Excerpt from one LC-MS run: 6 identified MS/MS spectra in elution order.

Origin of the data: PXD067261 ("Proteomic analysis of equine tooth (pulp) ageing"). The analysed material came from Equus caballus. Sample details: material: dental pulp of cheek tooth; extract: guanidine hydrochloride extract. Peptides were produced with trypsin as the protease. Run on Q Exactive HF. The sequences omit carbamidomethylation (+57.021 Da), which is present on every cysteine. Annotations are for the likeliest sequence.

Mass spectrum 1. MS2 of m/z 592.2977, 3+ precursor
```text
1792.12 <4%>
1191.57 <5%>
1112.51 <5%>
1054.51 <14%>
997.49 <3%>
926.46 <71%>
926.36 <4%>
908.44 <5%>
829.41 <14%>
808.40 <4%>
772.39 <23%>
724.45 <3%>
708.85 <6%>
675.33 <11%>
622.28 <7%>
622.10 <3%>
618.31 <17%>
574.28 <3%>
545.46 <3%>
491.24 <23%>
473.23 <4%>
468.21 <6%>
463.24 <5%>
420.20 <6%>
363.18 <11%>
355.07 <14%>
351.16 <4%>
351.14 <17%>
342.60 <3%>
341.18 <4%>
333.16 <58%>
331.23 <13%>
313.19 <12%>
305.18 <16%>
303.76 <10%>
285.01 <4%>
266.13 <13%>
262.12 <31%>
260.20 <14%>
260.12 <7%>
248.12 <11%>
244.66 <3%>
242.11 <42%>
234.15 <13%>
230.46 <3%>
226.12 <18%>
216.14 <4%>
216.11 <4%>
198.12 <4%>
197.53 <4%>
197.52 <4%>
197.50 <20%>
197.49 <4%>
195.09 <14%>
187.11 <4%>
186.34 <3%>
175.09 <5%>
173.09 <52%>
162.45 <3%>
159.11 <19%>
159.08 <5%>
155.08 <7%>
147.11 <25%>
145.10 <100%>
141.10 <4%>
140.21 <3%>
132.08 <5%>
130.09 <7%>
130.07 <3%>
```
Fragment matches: 147.11 (y1 +K); 234.15 (y2 +S); 305.18 (y3 +A); 420.20 (y4 +D); 618.31 (y6 +PT); 675.33 (y7 +G); 772.39 (y8 +P); 829.41 (y9 +G); 926.46 (y10 +P); 997.49 (y11 +A); 1054.51 (y12 +G); 1191.57 (y13 +H); 708.85 (y15++ +PQ); 173.09 (b2 +TA); 260.12 (b3 +S); 130.09 (y1-NH3); 216.14 (y2-H2O); 908.44 (y10-H2O); 155.08 (b2-H2O); 242.11 (b3-H2O); 341.18 (b4-H2O); 145.10 (a2); 159.08 (internal AS); 159.11 (internal SV-CO); 187.11 (internal SV); 195.09 (internal HG); 198.12 (internal PQ-CO); 226.12 (internal PQ); 266.13 (internal QH); 363.18 (internal PQH); 468.21 (internal PGPTD); 491.24 (internal PQHGA)
Interpretation: TASVPQHGAPGPGPTDASK (prob. 99%)
Bond coverage: 15 of 18 | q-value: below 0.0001 | Taxon: Equus caballus

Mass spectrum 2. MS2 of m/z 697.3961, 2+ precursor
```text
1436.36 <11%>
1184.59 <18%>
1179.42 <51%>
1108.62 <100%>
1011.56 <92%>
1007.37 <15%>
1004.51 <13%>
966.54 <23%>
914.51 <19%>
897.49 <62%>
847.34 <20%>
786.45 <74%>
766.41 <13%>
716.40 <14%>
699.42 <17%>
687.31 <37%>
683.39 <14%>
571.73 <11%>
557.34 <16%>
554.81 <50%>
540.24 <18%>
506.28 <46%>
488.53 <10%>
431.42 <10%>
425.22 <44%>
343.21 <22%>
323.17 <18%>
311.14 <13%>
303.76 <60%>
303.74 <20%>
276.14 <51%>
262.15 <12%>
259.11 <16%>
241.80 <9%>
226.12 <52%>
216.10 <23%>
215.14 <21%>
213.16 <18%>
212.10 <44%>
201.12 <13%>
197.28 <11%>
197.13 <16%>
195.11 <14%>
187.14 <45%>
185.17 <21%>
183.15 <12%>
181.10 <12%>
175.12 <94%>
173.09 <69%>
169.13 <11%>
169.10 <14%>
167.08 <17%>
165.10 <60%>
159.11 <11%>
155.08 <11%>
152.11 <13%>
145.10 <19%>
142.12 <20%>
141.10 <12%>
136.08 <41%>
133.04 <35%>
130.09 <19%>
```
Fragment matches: 175.12 (y1 +R); 343.21 (y3 +PA); 557.34 (y5 +TL); 699.42 (y7 +AA); 786.45 (y8 +S); 914.51 (y9 +Q); 1011.56 (y10 +P); 506.28 (y10++); 1108.62 (y11 +P); 554.81 (y11++); 173.09 (b2 +TA); 766.41 (b8); 897.49 (y9-NH3); 155.08 (b2-H2O); 145.10 (a2); 323.17 (internal PPQ)
Interpretation: TALPPQSAATLPAR (prob. 99%)
Bond coverage: 10 of 13 | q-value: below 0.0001 | Taxon: Equus caballus
Apparently also in the isolation window: LTGDCCFDYSR [z=2] - 215.14 (b2); 262.15 (y2); 425.22 (y3); 540.24 (y4); 687.31 (y5); 847.34 (y6); 1007.37 (y7); 1179.42 (y9)

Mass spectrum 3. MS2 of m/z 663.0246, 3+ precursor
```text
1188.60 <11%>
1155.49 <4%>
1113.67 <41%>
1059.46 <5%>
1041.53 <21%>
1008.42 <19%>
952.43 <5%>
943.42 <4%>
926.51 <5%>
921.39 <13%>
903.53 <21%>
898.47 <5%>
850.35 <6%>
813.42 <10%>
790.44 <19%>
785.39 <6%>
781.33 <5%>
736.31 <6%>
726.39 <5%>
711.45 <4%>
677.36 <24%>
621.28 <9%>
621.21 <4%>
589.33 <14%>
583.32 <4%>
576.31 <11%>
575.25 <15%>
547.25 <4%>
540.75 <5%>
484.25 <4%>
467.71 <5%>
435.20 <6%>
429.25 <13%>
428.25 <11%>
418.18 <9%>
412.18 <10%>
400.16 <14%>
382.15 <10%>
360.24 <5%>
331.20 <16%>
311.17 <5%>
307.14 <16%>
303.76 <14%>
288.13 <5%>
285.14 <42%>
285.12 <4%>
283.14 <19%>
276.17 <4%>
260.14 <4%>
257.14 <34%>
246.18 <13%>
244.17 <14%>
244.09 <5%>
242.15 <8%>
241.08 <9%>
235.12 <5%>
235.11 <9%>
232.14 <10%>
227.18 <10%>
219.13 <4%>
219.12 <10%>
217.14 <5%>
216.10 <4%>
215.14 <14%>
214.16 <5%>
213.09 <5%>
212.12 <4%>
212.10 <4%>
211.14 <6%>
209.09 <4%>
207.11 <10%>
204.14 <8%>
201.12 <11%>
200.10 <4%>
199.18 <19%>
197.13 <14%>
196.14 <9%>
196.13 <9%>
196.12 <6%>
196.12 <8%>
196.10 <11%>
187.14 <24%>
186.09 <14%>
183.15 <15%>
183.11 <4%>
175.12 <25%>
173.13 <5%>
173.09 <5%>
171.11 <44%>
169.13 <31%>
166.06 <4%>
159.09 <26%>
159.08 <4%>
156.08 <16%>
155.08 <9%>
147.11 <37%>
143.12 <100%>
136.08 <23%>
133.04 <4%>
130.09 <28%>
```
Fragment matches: 175.12 (y1 +R); 232.14 (y2 +G); 360.24 (y3 +K); 576.31 (y5 +SE); 677.36 (y6 +T); 790.44 (y7 +L); 903.53 (y8 +L); 1113.67 (y10 +PI); 171.11 (b2 +GL); 898.47 (b17-NH3++); 143.12 (a2); 283.14 (internal PGQ); 412.18 (internal EPGQ); 575.25 (internal PGQEY); 136.08 (Y immonium)
Interpretation: GLEPGQEYPILLTSEKGR (prob. 99%)
Bond coverage: 9 of 17 | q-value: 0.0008 | Taxon: Equus caballus

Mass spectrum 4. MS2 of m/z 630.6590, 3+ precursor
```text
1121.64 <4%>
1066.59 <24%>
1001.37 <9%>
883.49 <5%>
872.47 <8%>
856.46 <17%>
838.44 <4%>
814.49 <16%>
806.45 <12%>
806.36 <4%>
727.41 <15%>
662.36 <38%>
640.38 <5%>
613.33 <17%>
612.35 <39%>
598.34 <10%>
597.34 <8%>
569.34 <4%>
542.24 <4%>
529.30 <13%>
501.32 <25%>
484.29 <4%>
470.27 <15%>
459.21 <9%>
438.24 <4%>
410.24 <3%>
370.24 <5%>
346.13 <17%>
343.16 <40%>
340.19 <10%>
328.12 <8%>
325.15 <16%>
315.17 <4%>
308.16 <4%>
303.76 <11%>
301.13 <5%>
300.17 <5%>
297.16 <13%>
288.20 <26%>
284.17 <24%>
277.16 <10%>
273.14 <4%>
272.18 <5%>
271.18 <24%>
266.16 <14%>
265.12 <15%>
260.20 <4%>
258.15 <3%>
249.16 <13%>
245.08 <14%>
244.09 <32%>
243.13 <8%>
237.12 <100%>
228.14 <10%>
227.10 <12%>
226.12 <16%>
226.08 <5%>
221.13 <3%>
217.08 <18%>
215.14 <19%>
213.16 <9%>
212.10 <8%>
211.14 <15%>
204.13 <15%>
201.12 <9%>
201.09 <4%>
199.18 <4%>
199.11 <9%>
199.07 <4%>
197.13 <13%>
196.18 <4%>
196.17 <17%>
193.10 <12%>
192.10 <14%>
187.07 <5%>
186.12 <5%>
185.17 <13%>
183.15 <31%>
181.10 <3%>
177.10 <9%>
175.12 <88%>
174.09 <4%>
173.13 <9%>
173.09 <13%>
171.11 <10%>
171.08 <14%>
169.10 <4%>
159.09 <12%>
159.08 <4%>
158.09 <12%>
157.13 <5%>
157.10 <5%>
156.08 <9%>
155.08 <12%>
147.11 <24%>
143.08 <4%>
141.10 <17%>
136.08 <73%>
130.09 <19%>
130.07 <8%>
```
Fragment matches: 147.11 (y1 +K); 284.17 (y2 +H); 470.27 (y4 +SV); 569.34 (y5 +V); 640.38 (y6 +A); 727.41 (y7 +S); 856.46 (y8 +E); 1066.59 (y10 +PI); 265.12 (b2 +TY); 130.09 (y1-NH3); 266.16 (y2-H2O); 838.44 (y8-H2O); 806.36 (b7-H2O); 237.12 (a2); 258.15 (internal SAV); 328.12 (internal TDE-H2O); 340.19 (internal PIE); 346.13 (internal TDE); 459.21 (internal TDEL); 136.08 (Y immonium)
Interpretation: TYTDELTPIESAVSVHK (prob. 99%)
Bond coverage: 9 of 16 | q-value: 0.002

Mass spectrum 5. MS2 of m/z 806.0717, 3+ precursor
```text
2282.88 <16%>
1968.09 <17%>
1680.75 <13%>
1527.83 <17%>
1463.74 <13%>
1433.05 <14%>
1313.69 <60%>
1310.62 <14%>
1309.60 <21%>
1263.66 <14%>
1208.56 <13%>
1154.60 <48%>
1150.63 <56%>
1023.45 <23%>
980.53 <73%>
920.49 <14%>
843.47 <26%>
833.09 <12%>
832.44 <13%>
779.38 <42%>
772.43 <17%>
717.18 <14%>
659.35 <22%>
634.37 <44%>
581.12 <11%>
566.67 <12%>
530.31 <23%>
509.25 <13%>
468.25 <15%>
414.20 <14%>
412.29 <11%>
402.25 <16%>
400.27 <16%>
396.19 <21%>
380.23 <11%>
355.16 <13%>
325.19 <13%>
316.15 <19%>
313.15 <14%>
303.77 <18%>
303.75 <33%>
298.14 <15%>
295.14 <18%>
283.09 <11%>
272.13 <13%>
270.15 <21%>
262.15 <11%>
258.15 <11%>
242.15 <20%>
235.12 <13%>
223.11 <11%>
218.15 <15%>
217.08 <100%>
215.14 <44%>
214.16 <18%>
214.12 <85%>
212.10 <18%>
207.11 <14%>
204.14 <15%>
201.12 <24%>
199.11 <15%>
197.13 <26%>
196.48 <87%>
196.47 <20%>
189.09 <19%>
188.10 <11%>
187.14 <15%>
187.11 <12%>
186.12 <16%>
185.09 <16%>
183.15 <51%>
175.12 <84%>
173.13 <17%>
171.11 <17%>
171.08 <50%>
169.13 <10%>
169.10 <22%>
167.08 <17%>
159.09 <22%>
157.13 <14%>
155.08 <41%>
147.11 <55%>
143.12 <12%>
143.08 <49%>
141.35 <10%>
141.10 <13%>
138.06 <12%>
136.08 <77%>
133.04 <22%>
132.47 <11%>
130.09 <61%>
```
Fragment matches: 175.12 (y1 +R); 402.25 (y4 +GGL); 530.31 (y5 +Q); 659.35 (y6 +E); 772.43 (y7 +L); 843.47 (y8 +A); 980.53 (y9 +H); 1150.63 (y11 +GL); 1313.69 (y12 +Y); 1527.83 (y14 +TI); 920.49 (y18++); 217.08 (b2 +TD); 316.15 (b3 +V); 298.14 (b3-H2O); 189.09 (a2); 212.10 (internal PGG); 313.15 (internal TPGG); 414.20 (internal PGGTT); 133.04 (C(cam) immonium); 136.08 (Y immonium)
Interpretation: TDVCTPGGTTIYGLHALEQGGLR (prob. 99%)
Bond coverage: 13 of 22 | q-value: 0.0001 | Taxon: Equus caballus

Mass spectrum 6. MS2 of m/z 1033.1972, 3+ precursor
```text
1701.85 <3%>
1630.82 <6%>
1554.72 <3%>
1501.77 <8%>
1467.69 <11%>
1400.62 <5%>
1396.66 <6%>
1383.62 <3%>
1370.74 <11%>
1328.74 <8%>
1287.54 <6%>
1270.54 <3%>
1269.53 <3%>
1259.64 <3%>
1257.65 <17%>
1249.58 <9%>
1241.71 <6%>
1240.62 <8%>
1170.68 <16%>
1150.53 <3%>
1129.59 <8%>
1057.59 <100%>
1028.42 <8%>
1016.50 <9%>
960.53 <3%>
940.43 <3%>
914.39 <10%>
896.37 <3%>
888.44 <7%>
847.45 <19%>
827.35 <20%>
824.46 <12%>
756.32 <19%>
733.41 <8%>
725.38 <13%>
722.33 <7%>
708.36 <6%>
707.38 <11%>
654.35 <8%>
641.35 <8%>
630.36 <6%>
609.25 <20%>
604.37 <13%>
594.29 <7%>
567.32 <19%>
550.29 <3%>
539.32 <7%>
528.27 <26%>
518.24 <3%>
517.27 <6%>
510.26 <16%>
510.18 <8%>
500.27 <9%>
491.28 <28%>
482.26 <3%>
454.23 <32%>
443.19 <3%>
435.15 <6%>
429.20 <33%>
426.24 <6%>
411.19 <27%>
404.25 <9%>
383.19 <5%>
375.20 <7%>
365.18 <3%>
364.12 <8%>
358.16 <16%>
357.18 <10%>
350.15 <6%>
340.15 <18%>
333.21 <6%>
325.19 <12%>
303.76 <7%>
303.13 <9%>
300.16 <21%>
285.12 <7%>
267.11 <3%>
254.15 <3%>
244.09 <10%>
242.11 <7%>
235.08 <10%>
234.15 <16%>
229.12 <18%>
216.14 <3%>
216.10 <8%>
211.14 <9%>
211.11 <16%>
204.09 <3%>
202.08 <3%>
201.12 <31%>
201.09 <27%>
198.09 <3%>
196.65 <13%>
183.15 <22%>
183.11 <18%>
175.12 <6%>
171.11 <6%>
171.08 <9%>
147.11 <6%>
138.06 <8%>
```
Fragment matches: 147.11 (y1 +K); 234.15 (y2 +S); 333.21 (y3 +V); 404.25 (y4 +A); 491.28 (y5 +S); 604.37 (y6 +I); 733.41 (y7 +E); 847.45 (y8 +N); 960.53 (y9 +I); 1057.59 (y10 +P); 1170.68 (y11 +L); 1241.71 (y12 +A); 1328.74 (y13 +S); 229.12 (b2 +EV); 358.16 (b3 +E); 429.20 (b4 +A); 528.27 (b5 +V); 641.35 (b6 +I); 1150.53 (b10); 1249.58 (b11 +V); 1396.66 (b12 +F); 1467.69 (b13 +A); 1554.72 (b14 +S); 216.14 (y2-H2O); 211.11 (b2-H2O); 340.15 (b3-H2O); 411.19 (b4-H2O); 510.26 (b5-H2O); 201.12 (a2); 500.27 (a5); 171.11 (internal AV); 183.15 (internal IP-CO); 198.09 (internal NT-H2O); 201.09 (internal EA); 202.08 (internal SN); 211.14 (internal IP); 216.10 (internal NT); 244.09 (internal NE); 285.12 (internal SNT-H2O); 300.16 (internal VEA); 303.13 (internal SNT); 325.19 (internal PIN); 350.15 (internal PDH); 357.18 (internal INE); 454.23 (internal PINE); 510.18 (internal PDHC); 567.32 (internal PINEI); 609.25 (internal PDHCV); 654.35 (internal PINEIS); 756.32 (internal PDHCVF)
Interpretation: EVEAVIPDHCVFASNTSALPINEISAVSK (prob. 99%)
Bond coverage: 23 of 28 | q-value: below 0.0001